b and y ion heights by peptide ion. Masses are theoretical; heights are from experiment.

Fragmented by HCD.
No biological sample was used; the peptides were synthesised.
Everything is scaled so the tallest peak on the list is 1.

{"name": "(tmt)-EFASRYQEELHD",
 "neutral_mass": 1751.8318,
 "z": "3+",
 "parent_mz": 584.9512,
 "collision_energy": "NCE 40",
 "data": [[271.104, 0.400, "y2"], [359.213, 0.120, "b1"], [384.188, 0.030, "y3"], [410.729, 0.070, "b5^2+"], [492.261, 0.030, "b6^2+"], [506.281, 0.090, "b2"], [556.290, 0.100, "b7^2+"], [577.318, 0.080, "b3"], [620.812, 0.360, "b8^2+"], [664.350, 0.040, "b4"], [685.333, 1.000, "b9^2+"], [741.875, 0.120, "b10^2+"], [1369.659, 0.020, "b9"]]}

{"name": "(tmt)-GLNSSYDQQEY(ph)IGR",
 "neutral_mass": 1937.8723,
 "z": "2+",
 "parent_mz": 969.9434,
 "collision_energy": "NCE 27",
 "data": [[175.119, 0.160, "y1"], [232.140, 0.240, "y2"], [287.192, 0.080, "b1"], [400.276, 0.120, "b2"], [514.319, 0.170, "b3"], [588.254, 0.170, "y4"], [601.351, 0.120, "b4"], [688.383, 0.100, "b5"], [717.297, 0.080, "y5"], [845.355, 0.080, "y6"], [851.446, 0.090, "b6"], [966.473, 1.000, "b7"], [973.414, 0.250, "y7"], [1094.532, 0.070, "b8"], [1222.590, 0.080, "b9"], [1251.504, 0.110, "y9"], [1338.536, 0.090, "y10"], [1351.633, 0.120, "b10"], [1425.568, 0.100, "y11"]]}

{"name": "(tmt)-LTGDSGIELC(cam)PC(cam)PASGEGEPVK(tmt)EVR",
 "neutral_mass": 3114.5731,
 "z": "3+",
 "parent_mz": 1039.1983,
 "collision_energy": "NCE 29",
 "data": [[175.119, 0.154, "y1"], [274.187, 0.231, "y2"], [343.254, 0.231, "b1"], [444.302, 0.077, "b2"], [478.808, 0.308, "y6^2+"], [571.840, 0.231, "y8^2+"], [616.350, 0.461, "b4"], [664.872, 0.077, "y10^2+"], [703.382, 0.077, "b5"], [708.388, 0.077, "y11^2+"], [760.404, 0.461, "b6"], [792.433, 0.539, "y13^2+"], [872.448, 0.077, "y14^2+"], [873.488, 0.461, "b7"], [920.975, 0.615, "y15^2+"], [956.609, 0.308, "y6"], [1000.990, 0.231, "y16^2+"], [1002.531, 1.000, "b8"], [1057.532, 0.077, "y17^2+"], [1115.615, 0.615, "b9"], [1142.673, 0.231, "y8"], [1250.622, 0.154, "y21^2+"], [1275.645, 0.692, "b10"], [1328.737, 0.231, "y10"], [1387.170, 0.077, "y24^2+"], [1415.769, 0.231, "y11"], [1471.238, 0.077, "b24^2+"], [1486.806, 0.077, "y12"], [1532.729, 0.154, "b12"], [1583.859, 0.615, "y13"], [1840.943, 0.308, "y15"]]}

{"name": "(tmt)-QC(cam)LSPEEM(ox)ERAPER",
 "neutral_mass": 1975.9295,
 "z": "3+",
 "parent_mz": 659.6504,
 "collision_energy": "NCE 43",
 "data": [[175.119, 1.000, "y1"], [304.162, 0.030, "y2"], [314.680, 0.210, "y5^2+"], [358.229, 0.400, "b1"], [379.201, 0.110, "y6^2+"], [401.214, 0.270, "y3"], [452.719, 0.020, "y7^2+"], [472.251, 0.320, "y4"], [518.259, 0.600, "b2"], [628.353, 0.030, "y5"], [631.344, 0.310, "b3"], [718.376, 0.410, "b4"], [757.395, 0.010, "y6"], [837.395, 0.010, "b12^2+"], [944.471, 0.080, "b6"], [1073.513, 0.040, "b7"]]}

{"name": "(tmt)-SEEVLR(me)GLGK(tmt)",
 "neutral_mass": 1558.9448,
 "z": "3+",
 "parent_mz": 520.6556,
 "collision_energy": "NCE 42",
 "data": [[317.202, 0.120, "b1"], [376.276, 0.150, "y1"], [387.263, 0.040, "y5^2+"], [433.297, 0.730, "y2"], [443.805, 0.040, "y6^2+"], [446.245, 0.250, "b2"], [479.282, 0.090, "b6^2+"], [493.340, 0.190, "y7^2+"], [507.793, 0.030, "b7^2+"], [546.381, 0.240, "y3"], [557.861, 0.140, "y8^2+"], [564.335, 0.020, "b8^2+"], [575.287, 1.000, "b3"], [592.845, 0.040, "b9^2+"], [603.403, 0.950, "y4"], [622.382, 0.110, "y9^2+"], [674.356, 0.770, "b4"], [787.440, 0.250, "b5"]]}

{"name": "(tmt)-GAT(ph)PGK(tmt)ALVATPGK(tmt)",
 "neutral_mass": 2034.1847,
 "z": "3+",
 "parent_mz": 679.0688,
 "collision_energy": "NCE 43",
 "data": [[265.679, 0.060, "y3^2+"], [287.192, 0.210, "b1"], [358.229, 0.210, "b2"], [376.276, 0.410, "y1"], [433.297, 0.130, "y2"], [525.791, 0.020, "b6^2+"], [530.350, 1.000, "y3"], [539.243, 0.020, "b3"], [561.310, 0.030, "b7^2+"], [631.398, 0.240, "y4"], [702.435, 0.220, "y5"], [748.982, 0.150, "y11^2+"], [801.503, 0.110, "y6"], [985.624, 0.030, "y8"]]}

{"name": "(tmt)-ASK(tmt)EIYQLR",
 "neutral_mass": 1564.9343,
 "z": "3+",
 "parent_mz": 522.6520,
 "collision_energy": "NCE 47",
 "data": [[175.119, 0.800, "y1"], [288.203, 0.100, "y2"], [301.207, 0.170, "b1"], [346.708, 0.010, "y5^2+"], [373.252, 0.170, "b3^2+"], [388.239, 0.080, "b2"], [416.262, 0.080, "y3"], [437.774, 1.000, "b4^2+"], [494.316, 0.340, "b5^2+"], [575.847, 0.090, "b6^2+"], [579.325, 0.110, "y4"], [633.374, 0.020, "y8^2+"], [639.877, 0.020, "b7^2+"], [692.409, 0.130, "y5"], [821.452, 0.040, "y6"], [874.540, 0.020, "b4"]]}

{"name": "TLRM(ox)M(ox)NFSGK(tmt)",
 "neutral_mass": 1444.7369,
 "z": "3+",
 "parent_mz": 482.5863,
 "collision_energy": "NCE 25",
 "data": [[215.139, 0.050, "b2"], [260.668, 0.050, "y3^2+"], [333.159, 0.030, "b5^2+"], [334.202, 0.030, "y4^2+"], [371.240, 0.030, "b3"], [376.276, 0.080, "y1"], [390.181, 0.180, "b6^2+"], [433.297, 0.680, "y2"], [463.715, 0.190, "b7^2+"], [507.231, 0.080, "b8^2+"], [518.276, 0.020, "b4"], [520.329, 1.000, "y3"], [616.310, 0.150, "y8^2+"], [665.311, 0.050, "b5"], [667.398, 0.090, "y4"], [672.852, 0.010, "y9^2+"], [779.354, 0.160, "b6"], [926.422, 0.020, "b7"]]}

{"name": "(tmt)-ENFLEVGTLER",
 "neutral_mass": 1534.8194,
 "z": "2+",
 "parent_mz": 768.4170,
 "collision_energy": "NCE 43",
 "data": [[175.119, 1.000, "y1"], [304.162, 0.110, "y2"], [359.213, 0.430, "b1"], [417.246, 0.090, "y3"], [473.256, 0.480, "b2"], [518.293, 0.050, "y4"], [575.315, 0.180, "y5"], [620.324, 0.690, "b3"], [674.383, 0.360, "y6"], [733.408, 0.420, "b4"], [803.426, 0.110, "y7"], [862.451, 0.690, "b5"], [916.510, 0.100, "y8"], [961.519, 0.100, "b6"], [1018.541, 0.140, "b7"], [1063.578, 0.080, "y9"], [1119.588, 0.050, "b8"], [1177.621, 0.140, "y10"], [1232.672, 0.010, "b9"]]}